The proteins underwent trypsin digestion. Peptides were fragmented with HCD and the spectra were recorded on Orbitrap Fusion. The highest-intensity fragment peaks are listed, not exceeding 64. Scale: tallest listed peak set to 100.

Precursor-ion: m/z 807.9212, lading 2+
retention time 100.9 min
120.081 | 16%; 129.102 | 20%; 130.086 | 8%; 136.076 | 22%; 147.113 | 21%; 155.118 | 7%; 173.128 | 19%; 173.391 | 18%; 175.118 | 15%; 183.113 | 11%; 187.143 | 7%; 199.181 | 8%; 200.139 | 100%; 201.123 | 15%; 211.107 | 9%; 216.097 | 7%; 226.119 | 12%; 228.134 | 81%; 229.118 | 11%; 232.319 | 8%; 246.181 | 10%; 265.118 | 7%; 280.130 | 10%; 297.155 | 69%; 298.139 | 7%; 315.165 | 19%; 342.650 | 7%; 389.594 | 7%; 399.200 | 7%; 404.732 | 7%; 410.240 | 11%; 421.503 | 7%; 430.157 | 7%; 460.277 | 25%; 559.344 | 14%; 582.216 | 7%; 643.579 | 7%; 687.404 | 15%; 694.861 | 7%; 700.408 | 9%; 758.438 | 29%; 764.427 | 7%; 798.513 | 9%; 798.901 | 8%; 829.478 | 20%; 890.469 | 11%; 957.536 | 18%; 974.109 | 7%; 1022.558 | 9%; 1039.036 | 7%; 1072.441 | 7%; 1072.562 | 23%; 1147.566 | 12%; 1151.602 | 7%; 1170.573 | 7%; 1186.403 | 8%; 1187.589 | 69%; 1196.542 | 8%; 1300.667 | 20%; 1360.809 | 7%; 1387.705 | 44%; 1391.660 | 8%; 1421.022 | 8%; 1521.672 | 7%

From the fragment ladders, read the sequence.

The 2+ precursor ion, m/z 807.9212, has neutral mass 1613.828 Da.

y series read C-terminus first; origin at water plus a proton (19.018):
y1 147.113: +128.095 = K
y2 246.181: +99.068 = V
y4 460.277: +214.096 = possibly D + V
y5 559.344: +99.067 = V
y6 687.404: +128.060 = Q
y7 758.438: +71.034 = A
y8 829.478: +71.040 = A
y9 957.536: +128.058 = Q
y10 1072.562: +115.026 = D
y11 1187.589: +115.027 = D
y12 1300.667: +113.078 = L/I
y13 1387.705: +87.038 = S
Beyond the last y ion, up to the whole peptide (MH+): 227.13 = possibly A + R, or L/I + N, or Q + V

Take a proton (1.007) as the start and read the b series from the N-terminus:
b2 228.134: +227.127 = possibly A + R, or L/I + N, or Q + V
b3 315.165: +87.031 = S

Putting the steps together: (227.127 Da)SLDDQAAQV(214.096 Da)VK. This is not a full sequence. I and L are not distinguished.

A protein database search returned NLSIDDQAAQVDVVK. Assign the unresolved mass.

227.127 = NL (calculated 227.127)
214.096 = DV (calculated 214.095)
The peptide's calculated mass is 1613.826 Da.

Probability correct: 0.99
Identified fragments:
y1: 147.113
y2: 246.181
y4: 460.277
y5: 559.344
y6: 687.404
y7: 758.438
y8: 829.478
y9: 957.536
y10: 1072.562
y11: 1187.589
y12: 1300.667
y13: 1387.705
b2: 228.134
b3: 315.165
y1-H2O: 129.102
y1-NH3: 130.086
y11-NH3: 1170.573
b2-NH3: 211.107
b3-H2O: 297.155
b3-NH3: 298.139
b4-H2O: 410.240
a2: 200.139
internal LS-CO: 173.128
internal LS-H2O: 183.113
internal LS: 201.123
internal ID: 229.118
internal QAAQ: 399.200
internal DDQA: 430.157